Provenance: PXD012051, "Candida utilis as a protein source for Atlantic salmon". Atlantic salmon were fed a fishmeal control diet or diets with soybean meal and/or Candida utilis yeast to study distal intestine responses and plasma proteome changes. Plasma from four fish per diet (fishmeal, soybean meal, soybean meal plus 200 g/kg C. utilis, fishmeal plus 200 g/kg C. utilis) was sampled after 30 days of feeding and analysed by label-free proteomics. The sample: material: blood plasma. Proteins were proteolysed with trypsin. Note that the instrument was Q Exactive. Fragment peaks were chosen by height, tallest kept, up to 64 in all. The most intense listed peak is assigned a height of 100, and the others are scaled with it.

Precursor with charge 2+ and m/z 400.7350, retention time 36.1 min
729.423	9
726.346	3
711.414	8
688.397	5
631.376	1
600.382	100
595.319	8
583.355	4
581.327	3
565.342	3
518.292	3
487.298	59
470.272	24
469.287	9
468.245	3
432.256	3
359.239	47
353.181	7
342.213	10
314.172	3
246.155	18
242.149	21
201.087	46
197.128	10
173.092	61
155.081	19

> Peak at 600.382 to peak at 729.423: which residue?
Measured gap 129.041 versus residue mass 129.043: a match to glutamate (E).

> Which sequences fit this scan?
AELQLAR (0.99)

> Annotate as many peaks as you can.
a2 at 173.092 | b2 at 201.087 | int. LQ at 242.149 | y2 at 246.155 | b3 at 314.172 | y3-NH3 at 342.213 | y3 at 359.239 | y4-H2O at 469.287 | y4-NH3 at 470.272 | y4 at 487.298 | y5-NH3 at 583.355 | y5 at 600.382 | y6-H2O at 711.414 | y6 at 729.423

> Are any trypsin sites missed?
Count: 0.

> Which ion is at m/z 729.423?
m/z 729.423 is y6: the last 6 residues (ELQLAR), charge 1+.

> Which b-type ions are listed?
b2 and b3.

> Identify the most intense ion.
Assignment for m/z 600.382: y5, i.e. the last 5 residues (LQLAR), charge 1+.